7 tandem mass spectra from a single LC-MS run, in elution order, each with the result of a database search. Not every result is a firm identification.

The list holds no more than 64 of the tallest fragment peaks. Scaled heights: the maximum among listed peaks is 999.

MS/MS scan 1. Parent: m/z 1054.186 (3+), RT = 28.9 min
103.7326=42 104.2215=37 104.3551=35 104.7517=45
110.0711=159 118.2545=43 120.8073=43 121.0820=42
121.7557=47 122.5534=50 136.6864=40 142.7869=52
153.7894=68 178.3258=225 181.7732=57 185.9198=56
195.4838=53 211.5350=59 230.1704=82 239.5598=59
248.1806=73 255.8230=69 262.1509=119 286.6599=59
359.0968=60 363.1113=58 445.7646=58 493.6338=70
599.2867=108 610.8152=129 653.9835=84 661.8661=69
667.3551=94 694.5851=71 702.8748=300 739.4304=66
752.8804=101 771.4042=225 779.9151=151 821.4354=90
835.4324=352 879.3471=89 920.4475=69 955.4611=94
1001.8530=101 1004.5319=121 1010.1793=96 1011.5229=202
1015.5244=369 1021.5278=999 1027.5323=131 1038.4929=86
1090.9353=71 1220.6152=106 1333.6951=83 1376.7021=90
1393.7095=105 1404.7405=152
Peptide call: no peptide assigned

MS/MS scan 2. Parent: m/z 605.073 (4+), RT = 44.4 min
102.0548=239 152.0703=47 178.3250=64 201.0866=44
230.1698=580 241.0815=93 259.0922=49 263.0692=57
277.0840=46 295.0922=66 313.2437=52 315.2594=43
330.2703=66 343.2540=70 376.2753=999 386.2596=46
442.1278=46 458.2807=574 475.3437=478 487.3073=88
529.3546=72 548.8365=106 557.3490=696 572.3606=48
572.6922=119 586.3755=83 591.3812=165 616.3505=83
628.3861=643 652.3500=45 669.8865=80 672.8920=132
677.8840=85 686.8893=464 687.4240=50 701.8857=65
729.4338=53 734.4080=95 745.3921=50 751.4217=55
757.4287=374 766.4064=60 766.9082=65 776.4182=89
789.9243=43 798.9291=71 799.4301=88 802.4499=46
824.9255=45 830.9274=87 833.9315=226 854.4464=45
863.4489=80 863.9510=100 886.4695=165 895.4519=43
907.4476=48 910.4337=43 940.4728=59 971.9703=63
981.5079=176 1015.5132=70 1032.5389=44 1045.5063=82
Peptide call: unassigned

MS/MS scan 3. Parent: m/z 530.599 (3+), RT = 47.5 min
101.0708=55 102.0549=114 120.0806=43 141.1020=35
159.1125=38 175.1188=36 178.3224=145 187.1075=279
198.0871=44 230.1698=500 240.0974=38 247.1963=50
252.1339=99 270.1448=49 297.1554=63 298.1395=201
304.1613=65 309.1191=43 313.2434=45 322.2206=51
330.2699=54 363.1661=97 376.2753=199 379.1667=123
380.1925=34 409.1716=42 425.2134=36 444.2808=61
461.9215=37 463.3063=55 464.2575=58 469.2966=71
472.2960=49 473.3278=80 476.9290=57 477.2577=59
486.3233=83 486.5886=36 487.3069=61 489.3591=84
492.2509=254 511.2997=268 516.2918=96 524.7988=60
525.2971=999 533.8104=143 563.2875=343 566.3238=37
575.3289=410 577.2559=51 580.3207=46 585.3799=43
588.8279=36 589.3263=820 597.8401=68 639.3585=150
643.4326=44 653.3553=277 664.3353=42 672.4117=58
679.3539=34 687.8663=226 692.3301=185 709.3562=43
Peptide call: [TMT6plex]-C[Methylthio]LAEK[TMT6plex]QQS[Phospho]V
Reliability: 0.95
Runners-up: -
Calculated mass: 1588.7760 Da
Ions assigned:
- b5++, 525.2971
- b6++, 589.3263
- whole tag, 230.1698
- b3, 563.2875
- y2-H3PO4, 187.1075
- b7++, 653.3553
- b2, 492.2509
- b8-H3PO4++, 687.8663
- b4, 692.3301
- b1, 379.1667
- imm(E), 102.0549
- b5-H2O++, 516.2918
- int. K[TMT6plex]Q, 486.3233
- int. EK[TMT6plex]-H2O, 469.2966
- int. EK[TMT6plex], 487.3069
- a2, 464.2575
- imm(Q), 101.0708
- b6-H2O++, 580.3207
- a4, 664.3353

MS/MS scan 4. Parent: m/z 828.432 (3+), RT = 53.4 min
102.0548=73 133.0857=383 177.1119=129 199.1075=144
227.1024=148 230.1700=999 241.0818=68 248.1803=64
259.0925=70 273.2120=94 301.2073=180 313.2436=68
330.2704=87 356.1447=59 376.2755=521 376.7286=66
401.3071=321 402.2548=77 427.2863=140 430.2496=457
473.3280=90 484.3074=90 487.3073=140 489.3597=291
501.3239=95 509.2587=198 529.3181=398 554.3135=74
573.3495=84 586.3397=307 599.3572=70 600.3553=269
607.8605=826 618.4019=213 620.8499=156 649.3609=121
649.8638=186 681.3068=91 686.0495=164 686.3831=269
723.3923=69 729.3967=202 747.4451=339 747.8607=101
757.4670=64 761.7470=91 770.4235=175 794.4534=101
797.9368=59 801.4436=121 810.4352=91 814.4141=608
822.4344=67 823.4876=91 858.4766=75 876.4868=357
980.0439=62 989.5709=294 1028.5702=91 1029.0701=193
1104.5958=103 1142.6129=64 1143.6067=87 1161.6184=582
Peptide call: [TMT6plex]-AEVAESK[TMT6plex]C[Methylthio]GDLEEELK[TMT6plex]
Reliability: 0.90
Runners-up: -
Calculated mass: 2482.2904 Da
Ions assigned:
- whole tag, 230.1700
- y8, 1161.6184
- y1, 376.2755
- b2, 430.2496
- b3, 529.3181
- y5, 876.4868
- y4, 747.4451
- y6, 989.5709
- y2, 489.3597
- b4, 600.3553
- y3, 618.4019
- b5, 729.3967
- b1, 301.2073
- y7, 1104.5958
- a3, 501.3239
- a1, 273.2120
- y8-H2O, 1143.6067
- a2, 402.2548
- y5-H2O, 858.4766
- imm(E), 102.0548
- p-H2O+++, 822.4344

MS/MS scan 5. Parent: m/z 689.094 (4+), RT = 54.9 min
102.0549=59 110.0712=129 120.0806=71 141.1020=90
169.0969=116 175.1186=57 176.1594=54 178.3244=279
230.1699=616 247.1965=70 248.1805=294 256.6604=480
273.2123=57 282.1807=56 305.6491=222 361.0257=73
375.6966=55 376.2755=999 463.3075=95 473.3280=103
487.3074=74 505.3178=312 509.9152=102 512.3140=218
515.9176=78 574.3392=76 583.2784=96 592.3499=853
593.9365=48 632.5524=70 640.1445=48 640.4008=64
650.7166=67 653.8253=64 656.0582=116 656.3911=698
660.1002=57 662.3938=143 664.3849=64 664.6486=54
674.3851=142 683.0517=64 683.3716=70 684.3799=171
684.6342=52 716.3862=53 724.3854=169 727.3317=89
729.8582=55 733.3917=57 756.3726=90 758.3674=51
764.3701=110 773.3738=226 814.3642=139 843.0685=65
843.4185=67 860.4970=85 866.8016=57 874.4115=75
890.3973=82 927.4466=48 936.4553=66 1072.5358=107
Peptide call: none found

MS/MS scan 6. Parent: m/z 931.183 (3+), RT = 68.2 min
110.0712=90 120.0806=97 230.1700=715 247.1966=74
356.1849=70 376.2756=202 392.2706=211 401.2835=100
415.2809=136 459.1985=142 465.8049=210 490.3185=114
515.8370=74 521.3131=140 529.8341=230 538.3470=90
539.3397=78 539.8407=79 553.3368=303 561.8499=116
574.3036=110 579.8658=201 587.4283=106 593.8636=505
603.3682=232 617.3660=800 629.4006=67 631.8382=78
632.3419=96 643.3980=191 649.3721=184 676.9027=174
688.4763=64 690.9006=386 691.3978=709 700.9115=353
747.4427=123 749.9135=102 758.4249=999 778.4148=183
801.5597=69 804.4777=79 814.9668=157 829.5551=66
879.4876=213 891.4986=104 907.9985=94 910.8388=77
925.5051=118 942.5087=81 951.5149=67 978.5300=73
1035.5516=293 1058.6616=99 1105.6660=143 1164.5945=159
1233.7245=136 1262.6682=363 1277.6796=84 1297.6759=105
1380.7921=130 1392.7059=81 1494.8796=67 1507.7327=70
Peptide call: none found

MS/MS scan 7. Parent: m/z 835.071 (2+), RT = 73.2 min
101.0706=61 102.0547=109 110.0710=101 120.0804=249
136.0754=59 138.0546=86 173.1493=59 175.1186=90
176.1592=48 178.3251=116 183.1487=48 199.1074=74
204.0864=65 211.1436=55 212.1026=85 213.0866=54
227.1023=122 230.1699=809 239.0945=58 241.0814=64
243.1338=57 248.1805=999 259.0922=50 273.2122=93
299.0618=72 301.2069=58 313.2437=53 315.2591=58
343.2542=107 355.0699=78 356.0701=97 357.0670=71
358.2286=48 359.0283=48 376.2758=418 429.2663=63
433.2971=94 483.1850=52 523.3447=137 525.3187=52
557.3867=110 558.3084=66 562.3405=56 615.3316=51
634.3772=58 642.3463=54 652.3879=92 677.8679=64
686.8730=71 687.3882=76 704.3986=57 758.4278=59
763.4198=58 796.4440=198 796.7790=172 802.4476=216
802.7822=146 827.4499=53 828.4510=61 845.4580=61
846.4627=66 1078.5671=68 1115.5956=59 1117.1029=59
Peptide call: no reliable match

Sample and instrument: The material is from Mus musculus. Recorded for this sample: strain: C57BL/6J; material: quadriceps muscle; extract: TiO2 phosphopeptide enrichment (acetyl-lysine flow-through); sex: female; mixed groups: young, aged, aged + Corylin, pooled reference. Protease used: trypsin. Instrument: Orbitrap Fusion Lumos.